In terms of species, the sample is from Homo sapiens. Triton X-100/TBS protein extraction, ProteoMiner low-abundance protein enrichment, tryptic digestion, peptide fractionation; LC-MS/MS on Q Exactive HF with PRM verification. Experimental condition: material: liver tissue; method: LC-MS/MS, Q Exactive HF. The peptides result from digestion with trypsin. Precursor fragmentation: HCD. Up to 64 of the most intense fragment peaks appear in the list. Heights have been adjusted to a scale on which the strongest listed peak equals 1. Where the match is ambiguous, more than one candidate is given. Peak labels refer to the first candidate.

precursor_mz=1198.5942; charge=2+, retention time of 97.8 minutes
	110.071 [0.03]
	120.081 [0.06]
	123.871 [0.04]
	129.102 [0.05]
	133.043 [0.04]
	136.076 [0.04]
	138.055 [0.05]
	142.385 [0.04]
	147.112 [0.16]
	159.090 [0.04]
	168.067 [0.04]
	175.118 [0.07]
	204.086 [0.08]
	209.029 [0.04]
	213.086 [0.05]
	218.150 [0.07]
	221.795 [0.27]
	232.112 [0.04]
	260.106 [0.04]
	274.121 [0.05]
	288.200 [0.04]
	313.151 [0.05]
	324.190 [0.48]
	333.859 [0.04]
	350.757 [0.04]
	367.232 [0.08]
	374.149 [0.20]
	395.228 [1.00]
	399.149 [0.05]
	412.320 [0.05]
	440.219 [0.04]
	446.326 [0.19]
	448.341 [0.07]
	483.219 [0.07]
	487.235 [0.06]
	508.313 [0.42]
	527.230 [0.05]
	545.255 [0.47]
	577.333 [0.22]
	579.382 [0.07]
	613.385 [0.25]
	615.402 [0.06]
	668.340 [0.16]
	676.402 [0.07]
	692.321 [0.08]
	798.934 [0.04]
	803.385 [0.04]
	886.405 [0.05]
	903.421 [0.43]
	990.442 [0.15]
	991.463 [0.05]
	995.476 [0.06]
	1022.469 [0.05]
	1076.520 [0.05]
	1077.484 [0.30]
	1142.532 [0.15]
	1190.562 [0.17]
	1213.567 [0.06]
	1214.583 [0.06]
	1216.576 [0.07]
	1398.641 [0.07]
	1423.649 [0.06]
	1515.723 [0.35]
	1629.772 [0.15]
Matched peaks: {"147.112": "y1 +K", "218.150": "y2 +A", "545.255": "y5 +PDD", "692.321": "y6 +F", "903.421": "y8 +PN", "990.442": "y9 +S", "1077.484": "y10 +S", "1190.562": "y11 +L", "1515.723": "y14 +PDL", "1629.772": "y15 +N", "324.190": "b3 +[Gln->pyro-Glu]-QVL", "395.228": "b4 +A", "508.313": "b5 +L", "668.340": "b6 +C[Carbamidomethyl]", "129.102": "y1-H2O", "886.405": "y8-NH3", "1076.520": "b10-NH3", "367.232": "a4", "213.086": "internal PD", "232.112": "internal C[Carbamidomethyl]V-CO", "260.106": "internal C[Carbamidomethyl]V", "274.121": "internal LC[Carbamidomethyl]", "374.149": "internal C[Carbamidomethyl]VN", "399.149": "internal PDDA", "487.235": "internal LC[Carbamidomethyl]VN", "120.081": "imm(F)", "133.043": "imm(C(cam))"}
Rank 1: [Gln->pyro-Glu]-QVLALC[Carbamidomethyl]VNPDLLSSPNFPDDAK (firm)
Mods: cyclisation to pyroglutamate on the N-terminus and carbamidomethylation on C6; Chemical formula: C106H166N26O35S; Monoisotopic mass: 2395.1730 Da; Mass error: +0.4 ppm; From protein: Alanine aminotransferase 1 (GPT, P24298); Protein positions: 84-105; Species: Homo sapiens